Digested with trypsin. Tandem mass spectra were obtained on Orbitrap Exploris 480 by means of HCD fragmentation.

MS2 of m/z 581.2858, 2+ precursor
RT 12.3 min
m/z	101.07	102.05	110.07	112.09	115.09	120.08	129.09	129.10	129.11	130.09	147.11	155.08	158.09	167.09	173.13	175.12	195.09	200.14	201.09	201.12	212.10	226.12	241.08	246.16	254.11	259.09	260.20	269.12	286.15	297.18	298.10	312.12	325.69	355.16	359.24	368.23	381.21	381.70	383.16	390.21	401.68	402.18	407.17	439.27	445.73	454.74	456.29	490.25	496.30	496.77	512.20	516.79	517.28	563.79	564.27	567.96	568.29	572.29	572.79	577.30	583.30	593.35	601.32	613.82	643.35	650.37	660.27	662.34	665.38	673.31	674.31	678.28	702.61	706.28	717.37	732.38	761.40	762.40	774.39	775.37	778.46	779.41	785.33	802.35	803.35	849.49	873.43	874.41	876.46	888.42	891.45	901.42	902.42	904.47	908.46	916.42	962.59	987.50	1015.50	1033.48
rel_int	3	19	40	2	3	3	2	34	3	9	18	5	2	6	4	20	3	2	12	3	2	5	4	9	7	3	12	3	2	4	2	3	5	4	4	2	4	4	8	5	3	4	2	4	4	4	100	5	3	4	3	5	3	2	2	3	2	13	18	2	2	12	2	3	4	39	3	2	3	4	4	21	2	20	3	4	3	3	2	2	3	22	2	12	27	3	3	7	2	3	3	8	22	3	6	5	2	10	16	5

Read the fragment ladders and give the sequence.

Neutral mass 1160.557 Da (precursor m/z 581.2858, 2+).

Series: y; read from: C-terminus; start: water plus a proton (19.018):
y1 175.12: +156.10 = R
y2 246.16: +71.04 = A
y3 359.24: +113.08 = L/I
y4 456.29: +97.05 = P
y5 593.35: +137.06 = H
y6 650.37: +57.02 = G
y7 779.41: +129.04 = E
y8 908.46: +129.05 = E
Mass difference, last y ion to MH+: 253.10 = an unresolved gap

In the b series, reading runs from the N-terminus and begins at a proton (1.007):
b? 254.11: +253.10 = an unresolved gap
b? 383.16: +129.05 = E
b? 512.20: +129.04 = E
b? 706.28: +194.08 = a gap, perhaps G + H
b? 916.42: +210.14 = a gap, perhaps L/I + P
Spacing between the final b ion and MH+ minus water: 227.13 = a gap, perhaps A + R, or L/I + N, or Q + V

From these steps alone: {253.10}EEGHPLAR. I and L are not distinguished.

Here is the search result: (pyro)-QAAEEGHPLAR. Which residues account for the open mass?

(pyro)-QAA weighs 253.106, for the gap of 253.10.
Calculated mass 1160.557 Da; observed 1160.557 Da.

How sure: 99%
Explained peaks:
| m/z | ion |
|---|---|
| 101.07 | immonium Q |
| 102.05 | immonium E |
| 110.07 | immonium H |
| 112.09 | immonium R-17 |
| 129.11 | immonium R |
| 155.08 | a2 |
| 158.09 | y1-17 |
| 167.09 | int. GH-28 |
| 175.12 | y1 |
| 195.09 | int. GH |
| 201.09 | int. AE |
| 226.12 | a3 |
| 241.08 | int. EE-18 |
| 246.16 | y2 |
| 254.11 | b3 |
| 259.09 | int. EE |
| 297.18 | y5^2 |
| 325.69 | y6^2 |
| 359.24 | y3 |
| 381.21 | y7-18^2 |
| 381.70 | y7-17^2 |
| 383.16 | b4 |
| 390.21 | y7^2 |
| 439.27 | y4-17 |
| 445.73 | y8-18^2 |
| 454.74 | y8^2 |
| 456.29 | y4 |
| 490.25 | y9^2 |
| 512.20 | b5 |
| 593.35 | y5 |
| 650.37 | y6 |
| 678.28 | a7 |
| 706.28 | b7 |
| 761.40 | y7-18 |
| 762.40 | y7-17 |
| 779.41 | y7 |
| 785.33 | b8-18 |
| 888.42 | a9 |
| 908.46 | y8 |
| 916.42 | b9 |